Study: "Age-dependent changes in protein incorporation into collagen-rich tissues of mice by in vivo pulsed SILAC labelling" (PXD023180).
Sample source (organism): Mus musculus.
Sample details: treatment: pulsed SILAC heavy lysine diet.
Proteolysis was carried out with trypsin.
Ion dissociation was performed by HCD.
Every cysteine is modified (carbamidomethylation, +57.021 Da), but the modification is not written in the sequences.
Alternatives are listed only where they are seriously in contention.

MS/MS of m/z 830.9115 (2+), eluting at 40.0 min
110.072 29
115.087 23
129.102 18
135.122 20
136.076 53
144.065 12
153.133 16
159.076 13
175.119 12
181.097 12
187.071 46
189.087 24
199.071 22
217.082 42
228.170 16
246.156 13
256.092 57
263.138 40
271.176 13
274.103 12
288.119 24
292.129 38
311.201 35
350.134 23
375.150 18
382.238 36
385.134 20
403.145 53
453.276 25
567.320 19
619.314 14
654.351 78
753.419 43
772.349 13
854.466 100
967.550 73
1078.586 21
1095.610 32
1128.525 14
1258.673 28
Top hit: DTGEYQLTVSNAAGTK[+6.0201], almost certain
Calculated mass: 1659.8047 Da
Precursor neutral mass: 1659.808 Da
Peak identities:
- y(1), 153.13
- y(3), 311.20
- y(4), 382.24
- y(5), 453.28
- y(6), 567.32
- y(7), 654.35
- y(8), 753.42
- y(9), 854.47
- y(10), 967.55
- y(11), 1095.61
- y(12), 1258.67
- b(2), 217.08
- b(3), 274.10
- b(4), 403.15
- y(1)-18, 135.12
- y(11)-17, 1078.59
- b(2)-18, 199.07
- b(3)-18, 256.09
- b(4)-18, 385.13
- a(2), 189.09
- a(4), 375.15
- internal-TG, 159.08
- internal-GE, 187.07
- internal-TGE, 288.12
- internal-YQ, 292.13
- internal-GEY, 350.13
- immonium Y, 136.08